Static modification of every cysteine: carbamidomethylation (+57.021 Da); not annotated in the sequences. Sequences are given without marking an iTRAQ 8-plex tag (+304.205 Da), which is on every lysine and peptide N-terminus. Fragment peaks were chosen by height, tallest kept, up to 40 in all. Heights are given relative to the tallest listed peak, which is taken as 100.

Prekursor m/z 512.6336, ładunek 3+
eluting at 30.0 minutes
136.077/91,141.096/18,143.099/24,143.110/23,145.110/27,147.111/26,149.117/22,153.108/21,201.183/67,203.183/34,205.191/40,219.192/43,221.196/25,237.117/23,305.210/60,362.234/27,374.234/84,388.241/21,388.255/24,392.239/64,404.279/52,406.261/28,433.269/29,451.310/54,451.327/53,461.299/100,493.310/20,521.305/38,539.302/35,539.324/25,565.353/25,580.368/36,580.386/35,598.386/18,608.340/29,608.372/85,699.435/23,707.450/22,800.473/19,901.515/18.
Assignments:
ion	m/z
y(1)	451.310
y(2)	565.353
b(1)	404.279
b(2)	461.299
b(3)	608.372
b(4)	707.450
a(3)	580.368
immonium Y	136.077
cleaved tag	305.210
Call: VGFVTYNK
Conf.: 98%
Molecular formula: C58[13C]14H114N16[15N]2O18 | Error: -11.7 ppm | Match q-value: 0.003 | Source protein: SEC24 homolog C, COPII coat complex component (SEC24C, A0ABI7ZV11) | Organism: Felis catus | Neutral mass: 1534.879 Da | Order not fixed by the main ion series: T5-Y6

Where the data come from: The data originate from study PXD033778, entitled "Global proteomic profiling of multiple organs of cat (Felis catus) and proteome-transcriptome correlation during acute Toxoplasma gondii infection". Source organism: Felis catus. Sample details: time: 7 days post-infection. The protease here was trypsin. Run on TripleTOF 5600.